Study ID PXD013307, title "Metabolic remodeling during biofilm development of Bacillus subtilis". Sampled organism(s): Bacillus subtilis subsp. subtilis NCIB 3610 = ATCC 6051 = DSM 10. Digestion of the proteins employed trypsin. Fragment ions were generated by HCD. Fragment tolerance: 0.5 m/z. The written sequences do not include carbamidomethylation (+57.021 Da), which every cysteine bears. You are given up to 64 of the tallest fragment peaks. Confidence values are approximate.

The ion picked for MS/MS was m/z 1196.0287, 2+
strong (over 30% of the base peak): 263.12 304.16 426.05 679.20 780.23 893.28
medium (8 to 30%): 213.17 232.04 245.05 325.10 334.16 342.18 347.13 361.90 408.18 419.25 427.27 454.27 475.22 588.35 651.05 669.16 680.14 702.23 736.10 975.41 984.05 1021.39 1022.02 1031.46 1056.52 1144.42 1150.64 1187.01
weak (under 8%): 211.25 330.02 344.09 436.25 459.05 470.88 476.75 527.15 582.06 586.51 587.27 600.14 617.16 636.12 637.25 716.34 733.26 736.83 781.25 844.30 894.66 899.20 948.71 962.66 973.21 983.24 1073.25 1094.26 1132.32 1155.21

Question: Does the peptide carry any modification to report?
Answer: Yes. Modification(s): oxidation on M1.

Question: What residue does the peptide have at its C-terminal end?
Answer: Arginine, R.

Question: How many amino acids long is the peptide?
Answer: 19 residues.

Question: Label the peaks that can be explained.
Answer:
m/z 245.05: b2-H2O
m/z 263.12: b2
m/z 304.16: y2
m/z 408.18: b3-H2O
m/z 419.25: y3
m/z 426.05: b3
m/z 582.06: y4
m/z 636.12: b5
m/z 679.20: y5
m/z 680.14: y5 13C
m/z 733.26: b6-NH3
m/z 780.23: y6
m/z 781.25: y6 13C
m/z 893.28: y7
m/z 1021.39: y8
m/z 1094.26: b9
m/z 1150.64: y9
m/z 1187.01: precursor-H2O^2

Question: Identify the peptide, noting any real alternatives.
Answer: M[Oxidation]DYPLNEQSFEQITPYDER
Est. probability: 99%